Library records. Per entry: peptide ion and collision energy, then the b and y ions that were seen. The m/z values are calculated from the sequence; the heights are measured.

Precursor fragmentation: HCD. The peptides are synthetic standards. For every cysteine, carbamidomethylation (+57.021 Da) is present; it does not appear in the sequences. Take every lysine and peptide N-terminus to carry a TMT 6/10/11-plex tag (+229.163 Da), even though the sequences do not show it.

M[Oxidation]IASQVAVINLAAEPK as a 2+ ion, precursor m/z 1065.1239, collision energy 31
376.276/4 <y1>
377.206/8 <b1>
473.328/100 <y2>
490.290/6 <b2>
561.327/9 <b3>
602.371/17 <y3>
648.359/5 <b4>
673.408/17 <y4>
744.445/18 <y5>
776.417/10 <b5>
857.529/7 <y6>
875.486/16 <b6>
946.523/20 <b7>
971.572/29 <y7>
1045.591/24 <b8>
1084.656/26 <y8>
1158.675/17 <b9>
1183.725/13 <y9>
1254.762/23 <y10>
1272.718/8 <b10>
1353.830/10 <y11>
1385.802/7 <b11>
1456.839/8 <b12>
1481.889/6 <y12>
1527.877/7 <b13>
1568.921/11 <y13>
1639.958/8 <y14>
1656.919/17 <b14>
1753.042/4 <y15>

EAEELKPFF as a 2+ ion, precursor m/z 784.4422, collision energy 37
166.086/1 <y1>
313.155/6 <y2>
410.207/10 <y3>
430.250/24 <b2>
559.292/26 <b3>
579.842/100 <b6²⁺>
628.369/8 <b7²⁺>
688.335/66 <b4>
701.903/24 <b8²⁺>
767.465/23 <y4>
801.419/50 <b5>
880.549/10 <y5>
1009.592/7 <y6>
1138.635/7 <y7>
1158.677/7 <b6>

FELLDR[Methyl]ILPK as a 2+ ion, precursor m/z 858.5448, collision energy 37
376.276/20 <y1>
377.239/17 <b1>
435.310/74 <y5²⁺>
473.328/100 <y2>
506.281/28 <b2>
586.413/20 <y3>
605.908/21 <y8²⁺>
619.365/15 <b3>
699.497/9 <y4>
732.449/17 <b4>
847.476/41 <b5>
869.613/28 <y5>
1017.593/10 <b6>
1210.808/8 <y8>
1243.761/19 <b8>

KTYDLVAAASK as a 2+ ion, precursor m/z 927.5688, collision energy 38
376.276/47 <y1>
463.308/52 <y2>
534.345/43 <y3>
540.329/10 <b5²⁺>
587.428/61 <b1>
589.863/13 <b6²⁺>
605.382/39 <y4>
625.381/16 <b7²⁺>
660.900/9 <b8²⁺>
676.419/42 <y5>
688.476/17 <b2>
696.419/4 <b9²⁺>
775.488/17 <y6>
851.539/10 <b3>
888.572/36 <y7>
966.566/100 <b4>
1003.599/10 <y8>
1079.650/30 <b5>
1166.662/9 <y9>
1178.719/26 <b6>
1249.756/25 <b7>
1267.710/13 <y10>
1320.793/16 <b8>
1391.830/9 <b9>
1478.862/4 <b10>

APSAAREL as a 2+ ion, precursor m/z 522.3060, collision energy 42
132.102/12 <y1>
261.145/3 <y2>
301.207/100 <b1>
372.206/4 <y7²⁺>
392.237/39 <b6²⁺>
398.260/3 <b2>
417.246/6 <y3>
456.759/9 <b7²⁺>
485.292/31 <b3>
488.283/6 <y4>
556.329/79 <b4>
559.320/7 <y5>
627.366/35 <b5>
646.352/13 <y6>
743.405/77 <y7>

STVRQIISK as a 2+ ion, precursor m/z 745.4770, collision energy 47
317.202/70 <b1>
376.276/59 <y1>
409.271/10 <y5²⁺>
418.250/100 <b2>
463.308/65 <y2>
487.321/12 <y6²⁺>
517.318/57 <b3>
576.392/46 <y3>
673.419/70 <b4>
689.476/13 <y4>
801.478/16 <b5>
817.534/16 <y5>
914.562/10 <b6>
1114.678/10 <b8>

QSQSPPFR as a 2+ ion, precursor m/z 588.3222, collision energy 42
175.119/100 <y1>
358.229/47 <b1>
419.240/7 <y3>
445.261/22 <b2>
516.293/49 <y4>
573.319/62 <b3>
603.325/18 <y5>
660.351/94 <b4>
731.383/9 <y6>
757.404/3 <b5>
818.416/34 <y7>
854.457/1 <b6>

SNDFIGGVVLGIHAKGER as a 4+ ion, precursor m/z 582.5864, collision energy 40
175.119/28 <y1>
181.095/1 <y3²⁺>
317.202/3 <b1>
361.183/2 <y3>
395.243/3 <y5²⁺>
403.914/2 <y9³⁺>
431.245/6 <b2>
463.772/13 <y6²⁺>
520.314/6 <y7²⁺>
546.272/100 <b3>
548.825/32 <y8²⁺>
605.367/30 <y9²⁺>
654.901/18 <y10²⁺>
693.341/56 <b4>
704.435/5 <y11²⁺>
718.441/6 <y4>
732.946/6 <y12²⁺>
761.457/39 <y13²⁺>
789.478/4 <y5>
806.425/6 <b5>
920.468/19 <b7>
926.537/10 <y6>
1019.536/6 <b8>
1039.621/2 <y7>
1096.642/11 <y8>
1209.727/5 <y9>
1308.795/3 <y10>

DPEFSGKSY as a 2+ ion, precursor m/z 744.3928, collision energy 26
269.113/2 <y2>
345.197/84 <b1>
571.292/9 <b3>
572.298/9 <y8²⁺>
610.340/16 <b7²⁺>
626.371/2 <y3>
653.856/27 <b8²⁺>
718.361/9 <b4>
770.425/13 <y5>
805.393/5 <b5>
862.414/3 <b6>
917.493/18 <y6>
1046.536/3 <y7>
1143.588/100 <y8>

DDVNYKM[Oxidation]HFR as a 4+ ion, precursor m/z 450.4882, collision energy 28
175.119/7 <y1>
230.127/7 <y3²⁺>
303.644/4 <y4²⁺>
321.851/2 <y5³⁺>
322.187/16 <y2>
345.197/6 <b1>
376.206/16 <y6³⁺>
414.220/10 <y7³⁺>
447.243/28 <y8³⁺>
459.246/26 <y3>
460.224/100 <b2>
482.273/34 <y5²⁺>
493.255/2 <b8³⁺>
542.278/19 <b9³⁺>
559.292/31 <b3>
563.805/22 <y6²⁺>
597.332/18 <b6²⁺>
606.282/13 <y4>
620.827/18 <y7²⁺>
670.850/3 <b7²⁺>
673.335/31 <b4>
836.399/1 <b5>

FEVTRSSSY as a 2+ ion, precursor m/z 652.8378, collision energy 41
182.081/33 <y1>
269.113/24 <y2>
377.239/31 <b1>
431.753/16 <b5²⁺>
475.269/4 <b6²⁺>
506.281/100 <b2>
518.785/4 <b7²⁺>
562.301/7 <b8²⁺>
599.278/9 <y5>
605.350/79 <b3>
700.326/12 <y6>
706.397/33 <b4>
799.394/26 <y7>
928.437/19 <y8>

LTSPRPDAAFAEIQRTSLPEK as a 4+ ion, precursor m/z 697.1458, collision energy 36
301.689/11 <y3²⁺>
343.254/11 <b1>
376.276/33 <y1>
392.748/33 <b5²⁺>
498.787/100 <b7²⁺>
531.334/22 <b3>
602.371/56 <y3>
628.349/11 <b15³⁺>
643.359/11 <b10²⁺>
650.893/33 <y9²⁺>
678.877/11 <b11²⁺>
743.399/56 <b12²⁺>
750.933/11 <y11²⁺>
799.941/11 <b13²⁺>
815.110/11 <y20³⁺>
824.467/22 <y12²⁺>
859.986/11 <y13²⁺>
895.504/67 <y14²⁺>
903.535/11 <y6>
1001.544/33 <y16²⁺>

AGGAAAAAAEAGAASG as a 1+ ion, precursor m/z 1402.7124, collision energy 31
301.207/15 <b1>
358.229/8 <b2>
415.250/11 <b3>
433.204/2 <y6>
486.287/35 <b4>
557.324/62 <b5>
562.247/1 <y7>
628.362/88 <b6>
633.284/2 <y8>
699.399/99 <b7>
770.436/100 <b8>
841.473/71 <b9>
970.516/98 <b10>
1041.553/50 <b11>
1098.574/40 <b12>
1102.512/1 <y15>
1169.611/45 <b13>
1240.648/30 <b14>
1327.680/12 <b15>

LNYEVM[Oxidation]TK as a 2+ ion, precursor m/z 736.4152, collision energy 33
343.254/100 <b1>
376.276/91 <y1>
457.297/64 <b2>
477.323/49 <y2>
620.361/35 <b3>
624.359/20 <y3>
723.427/20 <y4>
749.403/88 <b4>
848.472/41 <b5>
852.470/10 <y5>
995.507/5 <b6>
1015.533/9 <y6>
1096.555/5 <b7>
1129.576/14 <y7>